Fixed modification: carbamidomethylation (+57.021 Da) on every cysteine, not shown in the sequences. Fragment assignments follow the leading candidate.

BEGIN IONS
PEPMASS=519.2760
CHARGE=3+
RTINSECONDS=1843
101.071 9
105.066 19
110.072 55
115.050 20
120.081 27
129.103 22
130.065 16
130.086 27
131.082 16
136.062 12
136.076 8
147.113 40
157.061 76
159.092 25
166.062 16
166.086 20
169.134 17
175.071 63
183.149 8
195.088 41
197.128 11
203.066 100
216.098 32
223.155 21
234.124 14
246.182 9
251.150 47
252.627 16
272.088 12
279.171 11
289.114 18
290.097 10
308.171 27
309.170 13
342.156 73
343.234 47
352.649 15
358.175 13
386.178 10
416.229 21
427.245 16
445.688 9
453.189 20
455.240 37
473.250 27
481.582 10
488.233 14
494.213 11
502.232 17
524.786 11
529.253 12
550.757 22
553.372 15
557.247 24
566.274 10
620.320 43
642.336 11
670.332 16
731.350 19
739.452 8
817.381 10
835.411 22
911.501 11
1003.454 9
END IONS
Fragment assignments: 147.11 = y1 +K; 246.18 = y2 +V; 343.23 = y3 +P; 553.37 = y5 +PL; 739.45 = y6 +W; 911.50 = y8 +GD; 524.79 = y9^2 +H; 481.58 = y12^3 +HAW; 251.15 = b2 +LH; 817.38 = b7; 1003.45 = b8 +W; 502.23 = b8^2; 550.76 = b9^2 +P; 129.10 = y1-H2O; 130.09 = y1-NH3; 223.16 = a2; 110.07 = immonium H; 159.09 = immonium W
Shortlist: {"LHAWHGDWPLPVK": "high, 99%"}
Mods: none | Precursor mass error: -2.2 ppm | Matched intensity: 28% | Bonds covered: 10 of 12 | Peptide ends: one end was not made by the enzyme

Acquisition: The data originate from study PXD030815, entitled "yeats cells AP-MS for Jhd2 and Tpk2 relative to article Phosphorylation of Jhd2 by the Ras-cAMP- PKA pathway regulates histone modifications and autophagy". Sample origin: Saccharomyces cerevisiae. The sample: material: affinity-purified protein complexes from cell lysate; medium: YPD rich medium; time: grown to OD600 1.0; extract: anti-FLAG or IgG bead affinity purification, on-bead trypsin digest. Proteins were digested with trypsin. Fragmentation was carried out by HCD, with Q Exactive HF as the instrument.